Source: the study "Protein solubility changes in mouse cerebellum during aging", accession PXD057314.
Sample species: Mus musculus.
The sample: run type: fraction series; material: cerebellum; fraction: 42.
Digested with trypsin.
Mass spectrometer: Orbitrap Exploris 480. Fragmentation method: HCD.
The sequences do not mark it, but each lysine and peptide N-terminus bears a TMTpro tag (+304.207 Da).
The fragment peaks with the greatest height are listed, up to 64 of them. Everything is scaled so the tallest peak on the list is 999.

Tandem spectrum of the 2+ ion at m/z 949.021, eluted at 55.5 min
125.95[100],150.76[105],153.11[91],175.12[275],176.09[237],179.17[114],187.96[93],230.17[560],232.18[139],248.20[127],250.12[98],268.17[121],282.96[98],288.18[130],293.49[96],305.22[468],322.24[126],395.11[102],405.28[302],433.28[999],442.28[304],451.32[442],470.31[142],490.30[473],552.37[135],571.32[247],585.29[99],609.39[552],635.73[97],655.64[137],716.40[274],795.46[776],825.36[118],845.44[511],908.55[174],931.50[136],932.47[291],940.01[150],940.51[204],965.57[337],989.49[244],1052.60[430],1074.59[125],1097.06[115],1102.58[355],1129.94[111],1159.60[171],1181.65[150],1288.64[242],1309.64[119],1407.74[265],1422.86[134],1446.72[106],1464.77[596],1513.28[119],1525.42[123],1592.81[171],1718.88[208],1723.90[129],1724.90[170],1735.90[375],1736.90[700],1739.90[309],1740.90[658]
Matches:
* QGPEESGLGEGTK (confidence 99%)
Mods: only the fixed ones
Chemical formula: C68[13C]14H135N17[15N]4O29
Calculated monoisotopic mass: 1896.0086 Da
Share of listed intensity explained: 54%
Taxon: Mus musculus
Observed mass: 1896.027 Da
Annotation: 433.28 (b1) | 795.46 (y5) | 1464.77 (y12) | 609.39 (y3) | 845.44 (b5) | 490.30 (b2) | 305.22 (cleaved tag) | 451.32 (y1) | 1052.60 (y8) | 1102.58 (b8) | 965.57 (y7) | 405.28 (a1) | 932.47 (b6) | 716.40 (b4) | 1407.74 (y11) | 989.49 (b7) | 1288.64 (b10) | 940.51 (p-NH3^2) | 908.55 (y6) | 1159.60 (b9) | 1181.65 (y9) | 940.01 (p-H2O^2) | 552.37 (y2) | 1074.59 (a8) | 1446.72 (b12)